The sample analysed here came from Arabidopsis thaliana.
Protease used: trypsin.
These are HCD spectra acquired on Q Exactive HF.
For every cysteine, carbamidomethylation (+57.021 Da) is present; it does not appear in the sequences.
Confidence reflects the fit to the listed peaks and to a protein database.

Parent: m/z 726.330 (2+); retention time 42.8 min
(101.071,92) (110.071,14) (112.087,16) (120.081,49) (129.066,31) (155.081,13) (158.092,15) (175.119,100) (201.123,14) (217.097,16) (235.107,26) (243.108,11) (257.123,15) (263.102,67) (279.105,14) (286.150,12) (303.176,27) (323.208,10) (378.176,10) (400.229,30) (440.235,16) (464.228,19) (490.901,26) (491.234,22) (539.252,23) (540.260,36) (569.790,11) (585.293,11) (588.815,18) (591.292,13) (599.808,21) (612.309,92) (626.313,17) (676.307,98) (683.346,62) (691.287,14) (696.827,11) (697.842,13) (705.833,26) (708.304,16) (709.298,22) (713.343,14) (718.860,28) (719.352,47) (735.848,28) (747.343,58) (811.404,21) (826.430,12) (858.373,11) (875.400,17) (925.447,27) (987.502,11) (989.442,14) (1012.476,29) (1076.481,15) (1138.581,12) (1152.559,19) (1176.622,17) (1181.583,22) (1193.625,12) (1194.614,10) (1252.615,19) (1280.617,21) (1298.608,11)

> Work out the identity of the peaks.
175.119: y_1 +R
464.228: y_4 +M(+15.99)AA
676.307: y_6 +PD
747.343: y_7 +A
875.400: y_8 +Q
989.442: y_9 +N
1076.481: y_10 +S
263.102: b_2 +FD
158.092: y_1-NH3
400.229: y_4-CH4SO
612.309: y_6-CH4SO
683.346: y_7-CH4SO
811.404: y_8-CH4SO
858.373: y_8-NH3
925.447: y_9-CH4SO
1012.476: y_10-CH4SO
235.107: a_2
101.071: Imm-Q
112.087: Imm-R-NH3
120.081: Imm-F

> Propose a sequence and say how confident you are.
FDLSNQAPDM(+15.99)AAR
Match probability: 0.99

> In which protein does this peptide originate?
Probable receptor-like protein kinase At2g47060 (At2g47060, O80719), residues 222 to 234; the same sequence is also encoded elsewhere (other genes: 5).